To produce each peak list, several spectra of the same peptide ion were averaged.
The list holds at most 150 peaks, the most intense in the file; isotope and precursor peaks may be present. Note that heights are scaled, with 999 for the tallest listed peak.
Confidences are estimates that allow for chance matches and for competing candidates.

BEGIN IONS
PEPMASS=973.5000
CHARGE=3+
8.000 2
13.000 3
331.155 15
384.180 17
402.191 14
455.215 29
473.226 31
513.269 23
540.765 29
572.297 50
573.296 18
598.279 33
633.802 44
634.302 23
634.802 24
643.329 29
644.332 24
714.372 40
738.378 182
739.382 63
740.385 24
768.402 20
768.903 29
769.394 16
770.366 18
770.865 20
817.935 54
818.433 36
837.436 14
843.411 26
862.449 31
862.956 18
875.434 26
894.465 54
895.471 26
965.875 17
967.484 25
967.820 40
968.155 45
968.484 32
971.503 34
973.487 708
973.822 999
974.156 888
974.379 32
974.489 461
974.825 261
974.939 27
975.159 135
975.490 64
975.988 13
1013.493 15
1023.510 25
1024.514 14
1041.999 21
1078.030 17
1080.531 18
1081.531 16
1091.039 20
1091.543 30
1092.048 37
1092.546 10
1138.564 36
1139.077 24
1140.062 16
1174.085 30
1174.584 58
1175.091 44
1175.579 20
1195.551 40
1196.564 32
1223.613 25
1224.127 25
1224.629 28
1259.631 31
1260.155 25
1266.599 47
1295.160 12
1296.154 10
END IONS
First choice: ASATAAVAAEKPTPISSVAN(deam)GEGVPGAHTAGK (0.99)
Modified residues: deamidation on N20
Formula: C124H204N36O45
Bond coverage: 18 of 31
Peak assignments:
b(4)	331.155
b(5)-H2O	384.180
b(5)	402.191
b(6)-H2O	455.215
b(6)	473.226
y(5)	513.269
y(12)²⁺	540.765
b(7)	572.297
b(7) isotope	573.296
y(13)²⁺	598.279
y(14)²⁺	633.802
y(14)²⁺ isotope	634.302
y(14)²⁺ 2nd isotope	634.802
b(8)	643.329
b(8) isotope	644.332
b(9)	714.372
y(8)	738.378
y(8) isotope	739.382
y(8) 2nd isotope	740.385
b(17)-H2O²⁺	768.402
b(17)-NH3²⁺	768.903
b(17)-NH3²⁺ isotope	769.394
y(17)²⁺	770.366
y(17)²⁺ isotope	770.865
b(18)-H2O²⁺	817.935
b(18)-H2O²⁺ isotope	818.433
y(9)	837.436
b(10)	843.411
b(19)²⁺	862.449
b(19)²⁺ isotope	862.956
y(19)²⁺	875.434
y(10)	894.465
y(10) isotope	895.471
prec-H2O³⁺	967.484
prec-H2O³⁺ isotope	967.820
prec-H2O³⁺ 2nd isotope	968.155
prec-H2O³⁺ 3rd isotope	968.484
b(11)	971.503
prec³⁺	973.487
prec³⁺ isotope	973.822
prec³⁺ 2nd isotope	974.156
prec³⁺ 3rd isotope	974.489
y(11)	1023.510
y(11) isotope	1024.514
y(12)	1080.531
y(12) isotope	1081.531
b(24)²⁺	1091.039
b(24)²⁺ isotope	1091.543
b(24)²⁺ 2nd isotope	1092.048
b(24)²⁺ 3rd isotope	1092.546
y(24)²⁺	1138.564
y(24)²⁺ isotope	1139.077
y(25)²⁺	1174.085
y(25)²⁺ isotope	1174.584
y(25)²⁺ 2nd isotope	1175.091
y(25)²⁺ 3rd isotope	1175.579
y(13)	1195.551
y(13) isotope	1196.564
y(26)²⁺	1223.613
y(26)²⁺ isotope	1224.127
y(26)²⁺ 2nd isotope	1224.629
y(14)	1266.599

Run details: In terms of species, the sample is from Zea mays. Dissociation method: CID.